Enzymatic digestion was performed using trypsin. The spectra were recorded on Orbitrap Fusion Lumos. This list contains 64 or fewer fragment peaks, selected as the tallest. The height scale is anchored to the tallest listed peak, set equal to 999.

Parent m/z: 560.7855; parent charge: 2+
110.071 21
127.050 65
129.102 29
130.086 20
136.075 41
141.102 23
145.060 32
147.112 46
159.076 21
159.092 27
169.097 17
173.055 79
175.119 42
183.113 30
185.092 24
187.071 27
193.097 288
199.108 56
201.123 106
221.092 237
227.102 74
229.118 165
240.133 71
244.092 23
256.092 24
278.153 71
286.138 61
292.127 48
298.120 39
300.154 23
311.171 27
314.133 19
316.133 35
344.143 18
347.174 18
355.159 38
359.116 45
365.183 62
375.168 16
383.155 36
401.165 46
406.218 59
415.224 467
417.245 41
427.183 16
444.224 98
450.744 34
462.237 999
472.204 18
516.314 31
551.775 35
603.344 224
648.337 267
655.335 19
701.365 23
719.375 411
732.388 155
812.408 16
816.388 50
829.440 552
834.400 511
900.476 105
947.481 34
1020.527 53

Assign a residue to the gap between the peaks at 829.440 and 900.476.
The gap amounts to 71.036; the matching residue is alanine (A) at residue mass 71.037.

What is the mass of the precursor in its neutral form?
From (m/z − 1.00728) × 2 we get 1119.556 Da.

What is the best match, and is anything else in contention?
1. GYAPESVLER, probability 0.99

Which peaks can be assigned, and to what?
829.440 → y7
415.224 → y7++
193.097 → a2
221.092 → b2
603.344 → y5
732.388 → y6
900.476 → y8
406.218 → y7-H2O++
292.127 → b3
175.119 → y1
136.075 → Y immonium
417.245 → y3
551.775 → p-H2O++
450.744 → y8++
516.314 → y4
314.133 → int PES
812.408 → y7-NH3

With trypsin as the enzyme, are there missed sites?
No.

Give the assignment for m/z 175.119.
Peak m/z 175.119 -> y1: the last residue (R), charge 1+.

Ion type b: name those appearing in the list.
b2 and b3.